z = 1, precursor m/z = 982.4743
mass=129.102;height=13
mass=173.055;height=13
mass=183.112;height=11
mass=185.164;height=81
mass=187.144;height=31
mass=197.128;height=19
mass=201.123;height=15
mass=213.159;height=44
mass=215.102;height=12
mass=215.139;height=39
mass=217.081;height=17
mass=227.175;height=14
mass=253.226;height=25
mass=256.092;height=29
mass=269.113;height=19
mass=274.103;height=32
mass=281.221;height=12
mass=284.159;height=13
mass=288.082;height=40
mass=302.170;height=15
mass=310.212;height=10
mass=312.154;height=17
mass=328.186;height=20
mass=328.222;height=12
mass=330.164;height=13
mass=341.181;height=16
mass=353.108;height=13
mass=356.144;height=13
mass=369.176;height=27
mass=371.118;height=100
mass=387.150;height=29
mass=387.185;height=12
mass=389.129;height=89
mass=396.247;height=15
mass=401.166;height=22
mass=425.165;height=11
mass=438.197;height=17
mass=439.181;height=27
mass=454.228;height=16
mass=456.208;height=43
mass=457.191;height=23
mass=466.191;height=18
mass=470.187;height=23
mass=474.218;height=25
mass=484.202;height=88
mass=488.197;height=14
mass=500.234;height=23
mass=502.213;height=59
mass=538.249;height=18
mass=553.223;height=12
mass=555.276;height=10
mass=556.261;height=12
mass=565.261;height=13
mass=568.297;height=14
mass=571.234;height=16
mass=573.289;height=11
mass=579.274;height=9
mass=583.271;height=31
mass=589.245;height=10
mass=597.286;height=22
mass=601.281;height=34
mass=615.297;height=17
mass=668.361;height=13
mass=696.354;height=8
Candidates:
- LVDGDTLSY - toss-up, 60%
- VLDGSELSY - toss-up, 40%
Different peptides fit this precursor.
Measured neutral mass: 981.467 Da
Assigned peaks for the first candidate: a2 = 185.164, b2 = 213.159, y2 = 269.113, b3 = 328.186, b5 = 500.234, a6 = 573.289, b6-H2O = 583.271, b6 = 601.281, b7-H2O = 696.354

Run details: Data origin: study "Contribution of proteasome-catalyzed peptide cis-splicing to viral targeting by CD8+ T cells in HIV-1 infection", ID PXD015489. Taxon: Homo sapiens. Recorded for this sample: strain: C8166; material: T cell line cells; treatment: uninfected; extract: HLA class I-bound peptides (W6/32 immunoprecipitation). The analysis was done without digesting the sample with a protease. The mass spectrometer used for acquisition was Orbitrap Fusion Lumos.